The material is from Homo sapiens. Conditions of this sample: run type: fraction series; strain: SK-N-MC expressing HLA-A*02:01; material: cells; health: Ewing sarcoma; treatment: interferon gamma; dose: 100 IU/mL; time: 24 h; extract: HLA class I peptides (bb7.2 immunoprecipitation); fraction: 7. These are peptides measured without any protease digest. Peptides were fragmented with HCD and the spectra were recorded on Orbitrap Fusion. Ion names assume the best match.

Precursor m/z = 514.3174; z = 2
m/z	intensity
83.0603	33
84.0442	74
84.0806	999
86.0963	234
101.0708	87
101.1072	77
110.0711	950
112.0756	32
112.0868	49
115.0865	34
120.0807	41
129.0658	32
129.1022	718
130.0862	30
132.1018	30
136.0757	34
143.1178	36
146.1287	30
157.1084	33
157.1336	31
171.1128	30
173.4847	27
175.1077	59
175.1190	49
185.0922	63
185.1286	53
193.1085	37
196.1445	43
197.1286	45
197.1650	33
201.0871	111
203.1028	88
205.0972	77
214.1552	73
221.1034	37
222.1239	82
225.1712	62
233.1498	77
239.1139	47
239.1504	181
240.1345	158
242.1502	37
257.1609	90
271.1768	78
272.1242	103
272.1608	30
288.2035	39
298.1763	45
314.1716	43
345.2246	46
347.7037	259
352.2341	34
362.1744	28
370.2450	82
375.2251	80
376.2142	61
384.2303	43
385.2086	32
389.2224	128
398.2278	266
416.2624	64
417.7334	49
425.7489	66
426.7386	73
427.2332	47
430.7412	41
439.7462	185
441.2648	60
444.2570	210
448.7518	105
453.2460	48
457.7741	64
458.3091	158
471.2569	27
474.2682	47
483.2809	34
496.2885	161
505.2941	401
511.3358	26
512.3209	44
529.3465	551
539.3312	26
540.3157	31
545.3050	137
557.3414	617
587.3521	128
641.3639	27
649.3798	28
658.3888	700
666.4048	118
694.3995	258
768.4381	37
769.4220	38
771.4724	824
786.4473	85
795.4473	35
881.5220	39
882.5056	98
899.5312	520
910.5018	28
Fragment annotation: [(132.10, "y1 +L"), (288.20, "y2 +R"), (458.31, "y4 +AV"), (587.35, "y5 +E"), (658.39, "y6 +A"), (771.47, "y7 +I"), (899.53, "y8 +Q"), (257.16, "b2 +KQ"), (370.25, "b3 +I"), (641.36, "b6 +AEA"), (271.18, "y2-NH3"), (881.52, "y8-H2O"), (882.51, "y8-NH3"), (441.26, "y8-H2O++"), (239.15, "b2-H2O"), (240.13, "b2-NH3"), (352.23, "b3-H2O"), (101.11, "a1"), (272.12, "int. AEA"), (314.17, "int. IAE"), (385.21, "int. IAEA"), (84.04, "Imm-E-H2O"), (84.08, "Imm-K-NH3"), (86.10, "Imm-L/I"), (101.07, "Imm-Q"), (112.09, "Imm-R-NH3")]
Assignment: KQIAEAVRL
Certainty: firm
Chemical formula: C45H82N14O13
Precursor mass error: +1.6 ppm
Share of listed intensity explained: 39%
Cleavages seen: 8 of 8
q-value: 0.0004
Source protein: Mitofusin-2 (MFN2, O95140)
Position in protein: 366-374
Taxon: Homo sapiens
Observed mass: 1026.620 Da
Order not fixed by the main ion series: none